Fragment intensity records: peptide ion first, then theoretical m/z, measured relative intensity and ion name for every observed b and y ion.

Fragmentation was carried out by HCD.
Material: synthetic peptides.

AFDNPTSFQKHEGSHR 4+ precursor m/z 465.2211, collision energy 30
175.119(150) (y1),219.113(180) (b2),312.178(20) (y2),334.140(50) (b3),361.670(130) (y6(2+)),399.210(50) (y3),404.867(20) (y10(3+)),425.718(70) (y7(2+)),
438.550(20) (y11(3+)),448.183(50) (b4),456.231(250) (y4),470.901(840) (y12(3+)),489.747(80) (y8(2+)),508.915(110) (y13(3+)),545.235(20) (b5),547.257(70) (y14(3+)),
563.281(200) (y9(2+)),585.274(260) (y5),596.280(40) (y15(3+)),606.797(860) (y10(2+)),657.321(450) (y11(2+)),705.847(1000) (y12(2+)),722.333(320) (y6),762.869(110) (y13(2+)),
820.382(70) (y14(2+)),850.428(100) (y7),978.486(60) (y8)

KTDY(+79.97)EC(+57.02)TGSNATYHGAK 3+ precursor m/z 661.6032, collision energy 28
147.113(100) (y1),230.150(90) (b2),275.171(370) (y3),345.177(100) (b3),359.128(60) (b5(2+)),374.193(60) (y7(2+)),412.230(390) (y4),431.214(420) (y8(2+)),
474.730(120) (y9(2+)),503.241(330) (y10(2+)),553.765(80) (y11(2+)),575.294(430) (y5),633.780(70) (y12(2+)),654.234(300) (b11(2+)),676.341(1000) (y6),717.249(640) (b5),
747.378(800) (y7),819.816(180) (y14(2+)),861.421(670) (y8),877.280(330) (b6),918.848(130) (b16(2+)),927.854(250) (y16(2+)),948.453(400) (y9),978.327(270) (b7),
1005.475(440) (y10),1035.349(350) (b8),1122.381(120) (b9)

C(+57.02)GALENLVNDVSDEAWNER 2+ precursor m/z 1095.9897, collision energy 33
175.119(150) (y1),218.059(190) (b2),289.096(1000) (b3),304.162(80) (y2),402.181(170) (b4),418.204(190) (y3),531.223(180) (b5),604.284(190) (y4),
645.266(110) (b6),675.321(240) (y5),758.350(150) (b7),804.363(300) (y6),857.419(50) (b8),919.390(120) (y7),1006.422(440) (y8),1086.488(20) (b10),
1105.491(290) (y9),1220.518(200) (y10),1334.561(540) (y11),1433.629(310) (y12),1546.713(70) (y13),1660.756(60) (y14)

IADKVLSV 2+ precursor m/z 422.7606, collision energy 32
118.086(440) (y1),185.128(360) (b2),205.118(610) (y2),300.155(60) (b3),318.202(40) (y3),417.271(50) (y4),428.250(180) (b4),527.319(1000) (b5),
545.366(120) (y5),640.403(130) (b6),660.393(420) (y6),727.435(80) (b7),731.430(680) (y7)

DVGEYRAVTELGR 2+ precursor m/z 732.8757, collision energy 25
175.119(40) (y1),232.140(10) (y2),345.224(140) (y3),401.167(20) (b4),532.796(230) (y9(2+)),575.315(20) (y5),617.309(10) (b11(2+)),625.828(30) (y11(2+)),
675.362(1000) (y12(2+)),720.331(20) (b6),745.420(40) (y7),1120.527(70) (b10),1233.611(30) (b11),1290.632(20) (b12)

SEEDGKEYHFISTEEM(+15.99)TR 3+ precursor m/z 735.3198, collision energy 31
175.119(60) (y1),217.082(640) (b2),346.124(110) (b3),461.151(70) (b4),538.220(810) (b9(2+)),552.245(100) (y4),611.754(580) (b10(2+)),633.793(80) (y10(2+)),
646.268(40) (b6),668.296(160) (b11(2+)),681.287(100) (y5),711.812(70) (b12(2+)),715.324(50) (y11(2+)),762.336(80) (b13(2+)),775.310(100) (b7),779.846(40) (y12(2+)),
782.335(230) (y6),843.893(70) (y13(2+)),869.367(1000) (y7),872.404(210) (y14(2+)),891.379(30) (b15(2+)),929.917(220) (y15(2+)),938.374(190) (b8),982.451(520) (y8),
994.439(430) (y16(2+)),1075.433(230) (b9),1129.519(270) (y9),1222.501(40) (b10),1266.578(30) (y10)

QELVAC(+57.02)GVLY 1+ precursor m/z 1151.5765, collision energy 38
182.081(20) (y1),258.108(1000) (b2),295.165(60) (y2),371.193(940) (b3),470.261(120) (b4),541.298(30) (b5),758.350(20) (b7)